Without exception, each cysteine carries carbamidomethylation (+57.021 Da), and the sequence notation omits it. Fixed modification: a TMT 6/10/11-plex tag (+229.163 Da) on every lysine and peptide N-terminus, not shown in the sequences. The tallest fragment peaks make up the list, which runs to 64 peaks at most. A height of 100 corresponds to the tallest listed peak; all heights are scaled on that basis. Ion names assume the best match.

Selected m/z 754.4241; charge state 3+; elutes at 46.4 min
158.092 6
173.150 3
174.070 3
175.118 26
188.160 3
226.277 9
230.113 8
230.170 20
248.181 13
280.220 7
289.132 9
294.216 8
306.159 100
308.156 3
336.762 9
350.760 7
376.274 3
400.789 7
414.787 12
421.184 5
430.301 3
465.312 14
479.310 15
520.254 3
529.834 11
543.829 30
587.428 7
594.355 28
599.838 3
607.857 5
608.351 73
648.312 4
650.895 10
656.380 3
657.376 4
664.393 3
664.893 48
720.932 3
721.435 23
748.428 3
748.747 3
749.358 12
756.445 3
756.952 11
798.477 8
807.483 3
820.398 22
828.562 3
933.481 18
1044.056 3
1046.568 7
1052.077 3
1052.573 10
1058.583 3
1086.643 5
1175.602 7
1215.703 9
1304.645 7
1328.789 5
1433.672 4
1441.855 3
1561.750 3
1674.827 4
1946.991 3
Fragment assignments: 306.159 y2, 608.351 b6^2, 664.893 b7^2, 543.829 b5^2, 175.118 y1, 721.435 b8^2, 820.398 y7, 230.170 intact tag, 933.481 y8, 479.310 b4^2, 414.787 b3^2, 749.358 y6, 756.952 b9^2, 289.132 y2-NH3, 1215.703 b6, 230.113 internal TQ, 798.477 b10-H2O^2, 294.216 b1^2, 1046.568 y9, 350.760 b2^2, 1175.602 y10, 587.428 b1, 1304.645 y11, 158.092 y1-NH3, 1328.789 b7, 1086.643 b5, 421.184 y3, 1433.672 y12, 1674.827 y14, 648.312 y5, 748.428 precursor-H2O^3, 656.380 b7-NH3^2, 748.747 precursor-NH3^3, 599.838 b6-NH3^2, 807.483 b10^2, 1441.855 b8, 520.254 y4, 828.562 b3, 1561.750 y13
Peptide: KLQEEELLATQVDMR (confidence 99%)
Modified residues: only the fixed ones | Molecular formula: C92[13C]8H171N23[15N]2O31S | Explained intensity: 77% | Protein: Coiled-coil domain-containing protein 50 (CCDC50, Q8IVM0) | Neutral mass: 2260.250 Da

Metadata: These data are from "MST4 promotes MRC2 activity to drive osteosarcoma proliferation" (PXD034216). The origin of the sample is Homo sapiens. The protease used was trypsin. MS2 spectra: HCD, acquired on Orbitrap Fusion.